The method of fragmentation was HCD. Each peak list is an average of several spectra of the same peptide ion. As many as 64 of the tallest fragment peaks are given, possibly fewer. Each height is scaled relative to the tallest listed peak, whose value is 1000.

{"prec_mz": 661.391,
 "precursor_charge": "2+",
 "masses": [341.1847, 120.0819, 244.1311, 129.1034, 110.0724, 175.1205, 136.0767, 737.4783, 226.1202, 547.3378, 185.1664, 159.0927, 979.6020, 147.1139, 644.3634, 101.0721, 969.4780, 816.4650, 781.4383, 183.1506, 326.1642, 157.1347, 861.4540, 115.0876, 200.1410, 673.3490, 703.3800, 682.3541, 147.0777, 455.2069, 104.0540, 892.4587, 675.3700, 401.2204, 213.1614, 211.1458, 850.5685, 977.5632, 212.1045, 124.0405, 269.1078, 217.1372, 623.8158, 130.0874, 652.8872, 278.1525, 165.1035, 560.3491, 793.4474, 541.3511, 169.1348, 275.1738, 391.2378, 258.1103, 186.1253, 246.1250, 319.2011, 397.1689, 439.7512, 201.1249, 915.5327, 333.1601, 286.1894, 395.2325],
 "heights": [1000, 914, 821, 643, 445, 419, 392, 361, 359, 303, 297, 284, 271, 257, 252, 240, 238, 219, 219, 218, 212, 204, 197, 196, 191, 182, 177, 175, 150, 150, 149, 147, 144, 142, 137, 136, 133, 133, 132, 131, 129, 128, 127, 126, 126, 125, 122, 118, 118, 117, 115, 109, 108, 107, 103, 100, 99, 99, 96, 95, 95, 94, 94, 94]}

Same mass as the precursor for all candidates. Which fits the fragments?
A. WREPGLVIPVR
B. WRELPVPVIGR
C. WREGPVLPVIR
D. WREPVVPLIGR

Answer: B

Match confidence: almost certain, 99%
Fragment annotation: 159.0927 = W immonium; 175.1205 = y1; 326.1642 = b2-NH3; 439.7512 = b7 2+; 455.2069 = b3-NH3; 541.3511 = y5; 652.8872 = precursor-NH3 2+; 737.4783 = y7; 781.4383 = b6; 850.5685 = y8; 977.5632 = b8; 979.6020 = y9